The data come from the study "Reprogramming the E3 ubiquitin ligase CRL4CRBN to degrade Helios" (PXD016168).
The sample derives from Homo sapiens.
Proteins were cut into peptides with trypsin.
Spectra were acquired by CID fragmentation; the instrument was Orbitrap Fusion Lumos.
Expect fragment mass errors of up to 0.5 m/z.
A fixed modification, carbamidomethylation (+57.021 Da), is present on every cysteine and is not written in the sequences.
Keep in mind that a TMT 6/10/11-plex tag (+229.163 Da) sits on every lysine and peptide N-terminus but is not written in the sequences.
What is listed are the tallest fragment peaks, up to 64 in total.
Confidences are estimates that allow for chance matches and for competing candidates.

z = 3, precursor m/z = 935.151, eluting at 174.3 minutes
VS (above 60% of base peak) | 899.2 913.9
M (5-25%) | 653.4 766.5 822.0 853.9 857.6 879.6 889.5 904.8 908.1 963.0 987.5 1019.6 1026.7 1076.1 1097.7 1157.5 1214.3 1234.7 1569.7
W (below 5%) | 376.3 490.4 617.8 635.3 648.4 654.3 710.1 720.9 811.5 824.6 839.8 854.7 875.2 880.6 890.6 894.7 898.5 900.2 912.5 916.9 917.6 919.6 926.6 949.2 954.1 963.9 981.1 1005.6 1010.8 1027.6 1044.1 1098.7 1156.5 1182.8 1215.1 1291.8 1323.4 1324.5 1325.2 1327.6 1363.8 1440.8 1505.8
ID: M[Oxidation]ASIYSEEGNIEHAFILYNK
Posterior probability: 0.99
Lower-ranked matches: n/a
Calculated mass: 2802.4304 Da; Share of listed intensity explained: 41%; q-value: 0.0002; Protein match: STAM-binding protein (STAMBP, O95630)
Explained peaks:
376.3: y1
490.4: y2
617.8: y8^2+
648.4: b4
653.4: y3
654.3: y3 M+1
720.9: b11^2+
766.5: y4
811.5: b5
824.6: y12^2+
853.9: b13^2+
879.6: y5
880.6: y5 M+1
889.5: b14^2+
898.5: b6
963.0: b15^2+
1019.6: b16^2+
1026.7: y6
1076.1: b17^2+
1097.7: y7
1098.7: y7 M+1
1156.5: b8
1214.3: y19^2+
1234.7: y8
1327.6: b10
1363.8: y9
1440.8: b11
1569.7: b12